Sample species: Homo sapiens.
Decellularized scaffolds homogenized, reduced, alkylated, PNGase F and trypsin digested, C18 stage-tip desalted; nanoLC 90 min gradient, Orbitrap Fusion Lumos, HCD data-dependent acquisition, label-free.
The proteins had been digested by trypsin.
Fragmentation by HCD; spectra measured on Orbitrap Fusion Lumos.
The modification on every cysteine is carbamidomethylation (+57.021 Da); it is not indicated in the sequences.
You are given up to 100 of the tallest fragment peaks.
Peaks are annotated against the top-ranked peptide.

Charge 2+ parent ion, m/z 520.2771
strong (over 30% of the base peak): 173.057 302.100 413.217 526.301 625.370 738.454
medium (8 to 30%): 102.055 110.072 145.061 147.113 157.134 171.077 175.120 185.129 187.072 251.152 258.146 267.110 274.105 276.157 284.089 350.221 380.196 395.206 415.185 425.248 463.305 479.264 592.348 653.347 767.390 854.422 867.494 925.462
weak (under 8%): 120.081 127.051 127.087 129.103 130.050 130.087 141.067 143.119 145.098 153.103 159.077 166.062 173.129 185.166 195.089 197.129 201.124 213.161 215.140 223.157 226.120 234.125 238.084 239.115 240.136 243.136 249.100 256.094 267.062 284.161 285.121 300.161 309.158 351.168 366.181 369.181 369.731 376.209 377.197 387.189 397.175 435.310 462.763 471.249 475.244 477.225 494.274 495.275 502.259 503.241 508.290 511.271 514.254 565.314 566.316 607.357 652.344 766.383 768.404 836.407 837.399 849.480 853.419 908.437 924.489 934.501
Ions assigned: 147.113 is y_1 +K, 276.157 is y_2 +E, 413.217 is y_3 +H, 526.301 is y_4 +I, 625.370 is y_5 +V, 738.454 is y_6 +L, 369.731 is y_6^2, 867.494 is y_7 +E, 462.763 is y_8^2 +G, 173.057 is b_2 +N(deam)G, 302.100 is b_3 +E, 415.185 is b_4 +L, 514.254 is b_5 +V, 129.103 is y_1-H2O, 130.087 is y_1-NH3, 258.146 is y_2-H2O, 395.206 is y_3-H2O, 508.290 is y_4-H2O, 607.357 is y_5-H2O, 849.480 is y_7-H2O, 425.248 is y_7-H2O^2, 284.089 is b_3-H2O, 397.175 is b_4-H2O, 145.061 is a_2, 274.105 is a_3, 387.189 is a_4, 511.271 is prec-H2O^2, 159.077 is internal GE-CO, 185.166 is internal LV-CO, 187.072 is internal GE, 213.161 is internal LV, 215.140 is internal EL-CO, 223.157 is internal IH-CO, 239.115 is internal HE-CO, 243.136 is internal EL, 249.100 is internal HE-H2O, 251.152 is internal IH, 267.110 is internal HE, 350.221 is internal VIH, 380.196 is internal IHE, 463.305 is internal LVIH, 479.264 is internal VIHE, 102.055 is E immonium, 110.072 is H immonium
Suggested sequence: N(deam)GELVIHEK
Match confidence: 99%
Modifications: deamidation on N1
Calculated mass: 1038.5346 Da
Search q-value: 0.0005
Protein match: Tumor necrosis factor ligand superfamily member 10 (TNFSF10, P50591)
Residues: 171-179
Observed mass: 1038.540 Da